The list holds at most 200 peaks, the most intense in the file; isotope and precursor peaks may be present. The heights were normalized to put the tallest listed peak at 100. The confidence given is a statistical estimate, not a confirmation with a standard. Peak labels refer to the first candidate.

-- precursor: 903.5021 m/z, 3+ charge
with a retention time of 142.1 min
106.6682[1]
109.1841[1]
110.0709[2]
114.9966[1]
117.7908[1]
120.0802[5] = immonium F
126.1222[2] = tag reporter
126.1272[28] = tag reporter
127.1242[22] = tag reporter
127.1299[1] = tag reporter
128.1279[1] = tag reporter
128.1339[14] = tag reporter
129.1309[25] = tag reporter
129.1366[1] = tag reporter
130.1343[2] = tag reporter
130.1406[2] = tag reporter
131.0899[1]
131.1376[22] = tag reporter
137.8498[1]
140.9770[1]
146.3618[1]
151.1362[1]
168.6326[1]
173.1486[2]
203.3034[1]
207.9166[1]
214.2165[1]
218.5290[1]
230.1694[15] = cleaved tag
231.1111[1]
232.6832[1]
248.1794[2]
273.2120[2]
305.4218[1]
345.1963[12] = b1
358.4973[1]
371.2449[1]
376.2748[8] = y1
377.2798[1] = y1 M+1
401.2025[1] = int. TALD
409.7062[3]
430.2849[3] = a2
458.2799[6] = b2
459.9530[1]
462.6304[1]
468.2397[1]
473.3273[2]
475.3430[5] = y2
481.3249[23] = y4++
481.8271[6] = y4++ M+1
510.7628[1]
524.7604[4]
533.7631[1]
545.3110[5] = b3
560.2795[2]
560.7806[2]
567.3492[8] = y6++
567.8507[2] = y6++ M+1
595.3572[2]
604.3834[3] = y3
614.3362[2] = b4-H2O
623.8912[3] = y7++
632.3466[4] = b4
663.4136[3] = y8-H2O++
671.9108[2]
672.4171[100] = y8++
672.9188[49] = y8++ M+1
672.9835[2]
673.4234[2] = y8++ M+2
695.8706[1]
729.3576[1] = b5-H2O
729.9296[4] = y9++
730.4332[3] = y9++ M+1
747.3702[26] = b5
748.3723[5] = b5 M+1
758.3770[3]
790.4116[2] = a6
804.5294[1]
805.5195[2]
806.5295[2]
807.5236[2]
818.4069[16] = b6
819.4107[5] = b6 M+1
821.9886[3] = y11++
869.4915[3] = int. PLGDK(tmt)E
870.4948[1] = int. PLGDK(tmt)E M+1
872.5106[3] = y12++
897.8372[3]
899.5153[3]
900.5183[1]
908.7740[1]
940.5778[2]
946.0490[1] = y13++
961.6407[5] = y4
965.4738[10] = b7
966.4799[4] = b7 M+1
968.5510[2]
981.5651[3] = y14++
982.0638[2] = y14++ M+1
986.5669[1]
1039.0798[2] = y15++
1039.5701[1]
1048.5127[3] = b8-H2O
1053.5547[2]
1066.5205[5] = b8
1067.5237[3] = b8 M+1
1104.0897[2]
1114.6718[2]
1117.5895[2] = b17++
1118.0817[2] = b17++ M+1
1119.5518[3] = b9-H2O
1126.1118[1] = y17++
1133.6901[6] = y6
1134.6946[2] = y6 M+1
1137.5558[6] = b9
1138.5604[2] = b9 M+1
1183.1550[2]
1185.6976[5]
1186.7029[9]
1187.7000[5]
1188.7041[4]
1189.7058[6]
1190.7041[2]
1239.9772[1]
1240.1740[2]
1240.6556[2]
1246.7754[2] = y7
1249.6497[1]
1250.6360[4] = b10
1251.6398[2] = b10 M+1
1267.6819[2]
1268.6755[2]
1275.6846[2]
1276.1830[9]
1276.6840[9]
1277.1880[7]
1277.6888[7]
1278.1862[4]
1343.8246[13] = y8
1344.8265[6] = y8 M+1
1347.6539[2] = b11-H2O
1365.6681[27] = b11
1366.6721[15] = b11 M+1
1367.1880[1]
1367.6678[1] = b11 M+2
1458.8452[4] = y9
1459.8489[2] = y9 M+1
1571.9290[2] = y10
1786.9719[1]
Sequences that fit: {"(tmt)-DISSDAFTALDPLGDK(tmt)EVK(tmt)": 0.99}
Molecular formula: C112[13C]12H201N24[15N]3O39
Precursor mass error: -1.6 ppm
Bond coverage: 17 of 18
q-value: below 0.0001
Protein: PID domain-containing protein (DAB2, A0ABI8A4X8)
Taxon: Felis catus
Residues whose order the peaks leave open: G14-D15

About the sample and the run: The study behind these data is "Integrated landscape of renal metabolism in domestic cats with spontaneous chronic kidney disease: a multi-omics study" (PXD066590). The sample was sourced from Felis catus. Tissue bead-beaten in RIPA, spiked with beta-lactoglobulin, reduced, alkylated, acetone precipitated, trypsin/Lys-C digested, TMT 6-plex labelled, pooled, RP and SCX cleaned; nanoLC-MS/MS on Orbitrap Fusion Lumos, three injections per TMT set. Experimental condition: material: kidney cortex. The digest was prepared with trypsin. Data were collected on Orbitrap Fusion Lumos.